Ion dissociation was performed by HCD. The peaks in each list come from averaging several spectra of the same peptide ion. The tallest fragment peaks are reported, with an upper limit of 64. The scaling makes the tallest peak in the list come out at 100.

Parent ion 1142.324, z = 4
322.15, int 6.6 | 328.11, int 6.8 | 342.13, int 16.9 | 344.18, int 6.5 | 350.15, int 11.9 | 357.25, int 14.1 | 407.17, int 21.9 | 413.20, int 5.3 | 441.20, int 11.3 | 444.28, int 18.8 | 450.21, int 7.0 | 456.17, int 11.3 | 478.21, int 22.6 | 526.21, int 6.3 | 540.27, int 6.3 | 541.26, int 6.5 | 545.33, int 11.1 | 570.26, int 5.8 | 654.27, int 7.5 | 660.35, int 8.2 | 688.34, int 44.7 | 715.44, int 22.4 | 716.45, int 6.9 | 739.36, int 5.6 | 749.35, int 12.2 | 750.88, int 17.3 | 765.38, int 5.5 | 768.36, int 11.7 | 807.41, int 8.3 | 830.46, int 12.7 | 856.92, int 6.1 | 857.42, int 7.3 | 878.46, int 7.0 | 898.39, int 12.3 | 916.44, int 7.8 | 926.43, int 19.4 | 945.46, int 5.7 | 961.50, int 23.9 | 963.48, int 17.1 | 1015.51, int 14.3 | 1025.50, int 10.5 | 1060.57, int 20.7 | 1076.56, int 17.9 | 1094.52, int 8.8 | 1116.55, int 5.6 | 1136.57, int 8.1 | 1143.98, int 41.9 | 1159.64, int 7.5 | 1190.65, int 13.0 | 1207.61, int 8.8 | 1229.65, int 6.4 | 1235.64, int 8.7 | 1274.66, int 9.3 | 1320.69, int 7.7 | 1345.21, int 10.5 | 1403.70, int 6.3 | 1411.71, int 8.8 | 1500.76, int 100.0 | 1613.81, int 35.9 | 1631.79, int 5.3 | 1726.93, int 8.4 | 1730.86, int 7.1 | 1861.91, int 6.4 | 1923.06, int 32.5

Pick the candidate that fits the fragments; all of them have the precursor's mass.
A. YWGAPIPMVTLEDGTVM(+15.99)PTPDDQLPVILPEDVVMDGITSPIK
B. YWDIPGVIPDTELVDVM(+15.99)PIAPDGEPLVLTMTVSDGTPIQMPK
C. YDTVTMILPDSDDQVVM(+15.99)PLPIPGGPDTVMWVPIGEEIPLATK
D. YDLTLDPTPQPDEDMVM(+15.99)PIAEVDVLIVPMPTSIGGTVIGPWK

Select A (YWGAPIPMVTLEDGTVM(+15.99)PTPDDQLPVILPEDVVMDGITSPIK). b and y ion matches: 25 for A, 1 for B, 0 for C and 0 for D.

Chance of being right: 98%
Assignments: 357.25 is y3 | 444.28 is y4 | 545.33 is y5 | 715.44 is y7 | 830.46 is y8 | 961.50 is y9 | 1060.57 is y10 | 1159.64 is y11 | 1274.66 is y12 | 1403.70 is y13 | 1500.76 is y14 | 750.88 is y14 2+ | 1726.93 is y16 | 1923.06 is y18 | 1345.21 is y25 2+ | 350.15 is b2 | 407.17 is b3 | 478.21 is b4 | 688.34 is b6 | 916.44 is b8 | 1015.51 is b9 | 1116.55 is b10 | 1229.65 is b11 | 1631.79 is b15 | 1730.86 is b16 | 322.15 is a2 | 450.21 is a4 | 660.35 is a6 | 328.11 is internal-PDD | 342.13 is internal-PED | 344.18 is internal-TLE | 441.20 is internal-PEDV | 456.17 is internal-PDDQ | 526.21 is internal-PTPDD | 540.27 is internal-PEDVV | 654.27 is internal-PTPDDQ | 716.45 is y7 13C